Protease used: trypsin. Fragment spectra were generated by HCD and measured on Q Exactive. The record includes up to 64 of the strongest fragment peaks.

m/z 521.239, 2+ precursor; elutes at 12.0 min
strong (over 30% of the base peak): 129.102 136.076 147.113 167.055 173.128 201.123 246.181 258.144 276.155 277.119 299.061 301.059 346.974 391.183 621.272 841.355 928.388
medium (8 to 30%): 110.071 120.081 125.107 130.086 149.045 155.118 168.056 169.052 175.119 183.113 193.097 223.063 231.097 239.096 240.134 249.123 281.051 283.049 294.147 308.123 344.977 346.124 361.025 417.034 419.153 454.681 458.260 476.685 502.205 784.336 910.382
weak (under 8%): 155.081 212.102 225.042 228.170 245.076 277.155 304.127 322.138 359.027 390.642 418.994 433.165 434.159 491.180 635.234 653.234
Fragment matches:
  147.113 y1
  276.155 y2
  391.183 y3
  621.272 y5
  784.336 y6
  841.355 y7
  928.388 y8
  201.123 b2
  258.144 b3
  129.102 y1-18
  130.086 y1-17
  910.382 y8-18
  183.113 b2-18
  240.134 b3-18
  173.128 a2
  231.097 internal TE
  245.076 internal ED
  304.127 internal GYT-18
  308.123 internal SGY
  322.138 internal GYT
  346.124 internal TED
  136.076 imm. Y
Sequence: LSGYTEDEK (confident, 99%)
Elemental formula: C44H68N10O19 | Matched intensity: 48% | Backbone bonds with an ion: 7 of 8 | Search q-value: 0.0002 | Residues whose order the peaks leave open: T5-E6